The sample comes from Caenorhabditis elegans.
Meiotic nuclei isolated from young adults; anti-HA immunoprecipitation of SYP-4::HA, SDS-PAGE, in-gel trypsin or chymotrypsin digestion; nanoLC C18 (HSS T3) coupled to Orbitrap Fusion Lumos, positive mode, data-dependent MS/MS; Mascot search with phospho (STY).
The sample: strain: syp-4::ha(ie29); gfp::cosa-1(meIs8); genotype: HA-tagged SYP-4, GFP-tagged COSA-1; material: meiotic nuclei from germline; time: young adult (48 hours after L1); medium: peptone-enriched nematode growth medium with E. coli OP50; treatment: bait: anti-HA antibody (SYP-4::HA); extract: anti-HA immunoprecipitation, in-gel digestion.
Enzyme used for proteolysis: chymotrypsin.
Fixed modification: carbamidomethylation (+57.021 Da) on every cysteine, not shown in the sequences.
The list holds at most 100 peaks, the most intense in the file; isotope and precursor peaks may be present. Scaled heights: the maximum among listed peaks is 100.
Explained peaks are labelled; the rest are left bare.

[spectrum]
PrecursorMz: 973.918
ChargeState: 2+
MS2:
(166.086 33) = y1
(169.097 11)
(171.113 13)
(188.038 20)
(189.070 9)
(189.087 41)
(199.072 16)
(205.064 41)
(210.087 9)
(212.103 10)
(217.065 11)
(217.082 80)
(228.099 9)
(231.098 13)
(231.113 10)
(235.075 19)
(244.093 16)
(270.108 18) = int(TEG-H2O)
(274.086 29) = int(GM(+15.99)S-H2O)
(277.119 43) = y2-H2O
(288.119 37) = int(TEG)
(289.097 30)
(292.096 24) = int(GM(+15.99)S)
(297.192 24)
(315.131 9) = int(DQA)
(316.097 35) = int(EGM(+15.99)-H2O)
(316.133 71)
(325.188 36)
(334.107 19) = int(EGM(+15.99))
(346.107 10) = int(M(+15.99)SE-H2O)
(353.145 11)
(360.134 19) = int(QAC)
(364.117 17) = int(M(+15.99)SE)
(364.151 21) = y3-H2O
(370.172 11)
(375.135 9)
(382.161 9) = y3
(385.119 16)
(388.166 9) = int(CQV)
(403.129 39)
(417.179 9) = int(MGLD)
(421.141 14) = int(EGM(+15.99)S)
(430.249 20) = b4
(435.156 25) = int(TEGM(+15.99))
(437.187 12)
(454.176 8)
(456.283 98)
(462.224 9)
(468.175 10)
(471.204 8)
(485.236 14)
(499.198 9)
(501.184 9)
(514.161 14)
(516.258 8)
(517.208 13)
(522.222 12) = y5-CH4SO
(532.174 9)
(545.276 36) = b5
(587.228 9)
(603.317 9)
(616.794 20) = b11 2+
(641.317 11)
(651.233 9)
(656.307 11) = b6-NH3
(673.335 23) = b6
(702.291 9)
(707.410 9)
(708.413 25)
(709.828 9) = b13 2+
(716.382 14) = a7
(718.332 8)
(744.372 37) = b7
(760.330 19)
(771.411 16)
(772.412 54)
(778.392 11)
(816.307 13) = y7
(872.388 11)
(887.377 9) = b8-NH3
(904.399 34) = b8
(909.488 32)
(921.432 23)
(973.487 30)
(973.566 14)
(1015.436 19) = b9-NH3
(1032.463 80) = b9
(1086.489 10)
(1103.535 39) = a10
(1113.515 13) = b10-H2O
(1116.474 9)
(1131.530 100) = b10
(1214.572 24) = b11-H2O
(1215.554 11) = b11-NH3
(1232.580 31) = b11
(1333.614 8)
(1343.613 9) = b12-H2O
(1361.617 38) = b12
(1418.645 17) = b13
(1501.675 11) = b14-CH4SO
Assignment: KMGLDQACQVTEGM(+15.99)SEF
Estimated confidence: near certain, 99%
Calculated mass: 1945.8220 Da | Matched intensity: 47% | Protein match: DUF3598 domain-containing protein (C05D2.8, O45136) | Position in protein: 390-406 | Precursor neutral mass: 1945.821 Da | Order taken from the database: K1-L4, S15-E16